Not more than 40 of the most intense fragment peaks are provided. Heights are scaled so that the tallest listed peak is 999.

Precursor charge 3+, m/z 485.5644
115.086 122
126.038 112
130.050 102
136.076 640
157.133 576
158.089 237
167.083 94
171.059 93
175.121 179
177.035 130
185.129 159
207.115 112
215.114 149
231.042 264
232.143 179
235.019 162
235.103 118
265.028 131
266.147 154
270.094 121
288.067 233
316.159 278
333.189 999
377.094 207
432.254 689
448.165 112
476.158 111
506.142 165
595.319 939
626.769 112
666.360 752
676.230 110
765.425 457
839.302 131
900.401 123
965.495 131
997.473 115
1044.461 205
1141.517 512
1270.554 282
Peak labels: 175.121 [y1+ +R] | 232.143 [y2+ +G] | 333.189 [y3+ +T] | 432.254 [y4+ +V] | 595.319 [y5+ +Y] | 666.360 [y6+ +A] | 765.425 [y7+ +V] | 1270.554 [y9+ +PC[Glutathione]] | 185.129 [b2+ +LA] | 215.114 [y2-NH3+] | 316.159 [y3-NH3+] | 626.769 [y9-H2O++] | 157.133 [a2+] | 506.142 [internal PC[Glutathione]] | 136.076 [immonium Y]
Match: LAPC[Glutathione]VAYVTGR
Match confidence: strong, 85%
Other candidates: something unlisted [very weak, 15%]
Mods: glutathionylation on C4
Chemical formula: C61H99N17O20S2
Monoisotopic mass: 1453.6694 Da
Bonds covered: 8 of 10
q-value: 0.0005
Observed mass: 1453.671 Da

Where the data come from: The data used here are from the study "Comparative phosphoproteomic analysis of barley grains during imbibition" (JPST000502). Recorded for this sample: organism: Hordeum vulgare; strain: Golden Promise; material: embryo; extract: phosphopeptide enrichment (HAMMOC, titania). The digest was prepared with trypsin. Spectrometer: TripleTOF 5600.